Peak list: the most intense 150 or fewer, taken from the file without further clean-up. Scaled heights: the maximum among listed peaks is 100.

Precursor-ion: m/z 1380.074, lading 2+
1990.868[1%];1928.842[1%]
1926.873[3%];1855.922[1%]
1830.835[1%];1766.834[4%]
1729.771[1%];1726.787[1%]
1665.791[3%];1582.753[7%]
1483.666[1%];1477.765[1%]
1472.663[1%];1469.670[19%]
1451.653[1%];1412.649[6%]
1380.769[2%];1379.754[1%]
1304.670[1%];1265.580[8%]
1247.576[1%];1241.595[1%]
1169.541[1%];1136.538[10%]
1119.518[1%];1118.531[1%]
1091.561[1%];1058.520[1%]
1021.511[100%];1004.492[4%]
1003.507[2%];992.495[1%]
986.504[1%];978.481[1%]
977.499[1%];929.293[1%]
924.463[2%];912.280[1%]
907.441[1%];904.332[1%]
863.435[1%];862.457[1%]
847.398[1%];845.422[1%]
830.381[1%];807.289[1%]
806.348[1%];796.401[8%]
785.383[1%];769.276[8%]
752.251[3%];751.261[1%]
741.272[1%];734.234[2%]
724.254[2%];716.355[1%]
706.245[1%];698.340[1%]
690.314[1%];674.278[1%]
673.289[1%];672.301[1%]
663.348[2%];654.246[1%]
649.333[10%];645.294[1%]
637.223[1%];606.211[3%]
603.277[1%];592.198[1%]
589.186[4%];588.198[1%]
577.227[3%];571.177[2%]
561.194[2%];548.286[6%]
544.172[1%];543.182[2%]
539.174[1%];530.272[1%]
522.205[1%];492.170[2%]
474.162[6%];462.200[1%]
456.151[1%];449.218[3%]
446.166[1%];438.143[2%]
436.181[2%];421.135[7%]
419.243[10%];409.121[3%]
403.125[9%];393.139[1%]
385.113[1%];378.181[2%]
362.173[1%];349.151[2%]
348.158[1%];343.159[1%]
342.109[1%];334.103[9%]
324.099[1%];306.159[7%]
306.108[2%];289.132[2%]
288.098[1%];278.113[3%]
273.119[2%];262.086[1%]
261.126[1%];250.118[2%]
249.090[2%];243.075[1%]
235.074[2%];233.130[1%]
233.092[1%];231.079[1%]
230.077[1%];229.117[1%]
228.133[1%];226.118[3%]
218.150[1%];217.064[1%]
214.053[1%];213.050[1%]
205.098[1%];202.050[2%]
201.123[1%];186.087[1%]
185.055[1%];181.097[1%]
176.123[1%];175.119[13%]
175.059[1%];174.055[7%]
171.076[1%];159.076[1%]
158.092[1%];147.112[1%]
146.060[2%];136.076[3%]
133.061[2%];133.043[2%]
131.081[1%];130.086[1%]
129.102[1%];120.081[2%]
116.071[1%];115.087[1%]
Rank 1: DW[Dioxidation]SANYC[Carbamidomethyl]TM[Oxidation]LGFEDPQFTELMR
Confidence: 0.90
Next best: -
Modifications: dioxidation on W2, carbamidomethylation on C7 and oxidation on M9
Molecular formula: C119H171N29O41S3
Calculated mass: 2758.1349 Da
Share of listed intensity explained: 78%
Ions assigned: immonium F (120.08), internal SA-CO (131.08), immonium C(cam) (133.04), immonium Y (136.08), y1-NH3+ (158.09), internal SA (159.08), y1+ (175.12), y1+ isotope (176.12), internal AN (186.09), internal GF (205.10), internal PQ (226.12), internal TM[Oxidation]-H2O (231.08), internal M[Oxidation]L-CO (233.13), internal TM[Oxidation] (249.09), internal NY-CO (250.12), internal M[Oxidation]L (261.13), internal C[Carbamidomethyl]T (262.09), internal SAN (273.12), internal NY (278.11), y2-NH3+ (289.13), a2+ (306.11), y2+ (306.16), internal YC[Carbamidomethyl] (324.10), b2+ (334.10), internal ANY (349.15), internal TM[Oxidation]L (362.17), a3+ (393.14), b3-H2O+ (403.13), internal C[Carbamidomethyl]TM[Oxidation] (409.12), y3+ (419.24), b3+ (421.14), internal SANY (436.18), internal NYC[Carbamidomethyl] (438.14), b4-H2O+ (474.16), b4+ (492.17), internal C[Carbamidomethyl]TM[Oxidation]L (522.21), y4-H2O+ (530.27), y4+ (548.29), b5-H2O+ (588.20), b5-NH3+ (589.19), internal PQFTE (603.28), b5+ (606.21), y5+ (649.33), internal PQFTEL (716.36), b6-H2O+ (751.26), b6-NH3+ (752.25), b6+ (769.28), y6+ (796.40), y7-NH3+ (907.44), b7-NH3+ (912.28), y7+ (924.46), y8-H2O+ (1003.51), y8-NH3+ (1004.49), y8+ (1021.51), y9-H2O+ (1118.53), y9-NH3+ (1119.52), y9+ (1136.54), y10-H2O+ (1247.58), y10+ (1265.58), y11+ (1412.65), y12-H2O+ (1451.65), y12+ (1469.67), y13+ (1582.75), y14-CH4SO+ (1665.79), y15-CH4SO+ (1766.83), y15+ (1830.84), y16-CH4SO+ (1926.87), y16+ (1990.87)

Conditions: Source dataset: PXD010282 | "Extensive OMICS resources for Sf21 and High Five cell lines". Species listed for the study: Spodoptera frugiperda and Trichoplusia ni. Sample conditions: strain: Sf21; material: cells; extract: tryptic peptides, high pH reversed-phase prefractionated; method: MaxQuant Andromeda peak list, HCD FTMS. Protease for the digest: trypsin. Note that fragments of known charge are reported as if singly charged.